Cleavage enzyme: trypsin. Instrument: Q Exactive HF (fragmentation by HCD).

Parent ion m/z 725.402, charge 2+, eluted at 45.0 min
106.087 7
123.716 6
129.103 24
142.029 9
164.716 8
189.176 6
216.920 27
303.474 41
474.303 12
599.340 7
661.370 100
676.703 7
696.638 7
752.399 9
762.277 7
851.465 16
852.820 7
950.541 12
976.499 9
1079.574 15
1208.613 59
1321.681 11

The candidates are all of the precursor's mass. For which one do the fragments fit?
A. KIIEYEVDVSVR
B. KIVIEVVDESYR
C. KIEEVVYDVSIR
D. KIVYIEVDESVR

C, namely KIEEVVYDVSIR. b and y ion matches: 2 for A, 2 for B, 9 for C and 2 for D.

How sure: secure
Identified fragments: 1208.61 is y10; 851.47 is y7; 1079.57 is y9; 950.54 is y8; 474.30 is y4; 1321.68 is y11; 752.40 is y6; 976.50 is b8; 599.34 is b5